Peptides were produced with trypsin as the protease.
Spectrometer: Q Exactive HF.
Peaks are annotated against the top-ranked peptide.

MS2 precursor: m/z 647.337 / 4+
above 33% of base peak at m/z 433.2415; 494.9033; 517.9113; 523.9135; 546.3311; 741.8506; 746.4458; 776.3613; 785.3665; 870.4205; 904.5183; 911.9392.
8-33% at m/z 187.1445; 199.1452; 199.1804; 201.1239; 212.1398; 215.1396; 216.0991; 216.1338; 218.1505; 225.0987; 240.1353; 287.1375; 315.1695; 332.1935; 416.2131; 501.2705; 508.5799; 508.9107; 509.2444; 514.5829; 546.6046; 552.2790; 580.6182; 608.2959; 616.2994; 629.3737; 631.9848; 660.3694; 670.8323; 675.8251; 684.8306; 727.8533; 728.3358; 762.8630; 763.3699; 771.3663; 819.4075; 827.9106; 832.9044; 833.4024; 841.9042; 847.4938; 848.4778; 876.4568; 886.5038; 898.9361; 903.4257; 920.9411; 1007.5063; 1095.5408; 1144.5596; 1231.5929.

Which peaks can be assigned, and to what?
y2 +AK = 218.1505, y3 +N = 332.1935, y4 +T = 433.2415, y5 +L = 546.3311, y7 +VT = 746.4458, y8 +T = 847.4938, y9 +G = 904.5183, b7 = 763.3699, b8 +L = 876.4568, b9 +M = 1007.5063, b10 +H = 1144.5596, b11 +S = 1231.5929, b11++ = 616.2994, b12++ +H = 684.8306, b13++ +N = 741.8506, b13+++ = 494.9033, b14++ +S = 785.3665, b14+++ = 523.9135, b15++ +I = 841.9042, b16++ +G = 870.4205, b16+++ = 580.6182, b17++ +T = 920.9411, y2-NH3 = 201.1239, y3-NH3 = 315.1695, y4-NH3 = 416.2131, y9-H2O = 886.5038, b12-H2O++ = 675.8251, b14-H2O++ = 776.3613, b15-H2O++ = 832.9044, b15-NH3++ = 833.4024, b17-H2O++ = 911.9392, a3 = 216.0991, int. TL-CO = 187.1445, int. TL = 215.1396, int. HS = 225.0987, int. TNA = 287.1375

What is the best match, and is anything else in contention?
GGEYRLSLMHSHNSIGTVTLTNAK, probability 99%

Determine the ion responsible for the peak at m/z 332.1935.
The signal at m/z 332.1935 is annotated y3: the last 3 residues (NAK), charge 1+.

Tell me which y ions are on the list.
y2, y3, y4, y5, y7, y8 and y9.

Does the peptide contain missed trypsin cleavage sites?
Missed after R5; count 1.